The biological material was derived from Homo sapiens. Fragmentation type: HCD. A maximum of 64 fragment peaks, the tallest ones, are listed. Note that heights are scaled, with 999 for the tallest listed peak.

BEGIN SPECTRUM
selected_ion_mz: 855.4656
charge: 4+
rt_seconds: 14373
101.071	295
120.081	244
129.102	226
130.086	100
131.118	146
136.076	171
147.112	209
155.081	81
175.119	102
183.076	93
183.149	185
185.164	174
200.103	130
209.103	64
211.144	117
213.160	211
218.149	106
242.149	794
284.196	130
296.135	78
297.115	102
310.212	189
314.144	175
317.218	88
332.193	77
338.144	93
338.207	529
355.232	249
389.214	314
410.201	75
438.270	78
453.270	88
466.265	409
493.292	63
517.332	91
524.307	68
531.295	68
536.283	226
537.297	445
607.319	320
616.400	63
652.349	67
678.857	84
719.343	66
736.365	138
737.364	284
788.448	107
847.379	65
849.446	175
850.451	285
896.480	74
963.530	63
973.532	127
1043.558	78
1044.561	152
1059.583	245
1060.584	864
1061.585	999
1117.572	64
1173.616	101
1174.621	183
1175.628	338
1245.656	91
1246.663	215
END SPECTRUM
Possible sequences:
1. [Acetyl]-ISKVSGGGEKVQHVKDIILQSNPLLEAFGNAK | 90%
Elemental formula: C152H252N42O47
Mass error: -8.4 ppm
Protein match: Unconventional myosin-If (MYO1F, O00160)
Residues: 127-158
Species: Homo sapiens
What each peak is: 147.112 [y1]; 218.149 [y2]; 332.193 [y3]; 389.214 [y4]; 536.283 [y5]; 607.319 [y6]; 736.365 [y7]; 849.446 [y8]; 1059.583 [y10]; 1173.616 [y11]; 129.102 [y1-H2O]; 130.086 [y1-NH3]; 453.270 [b4-NH3]; 101.071 [immonium Q]; 120.081 [immonium F]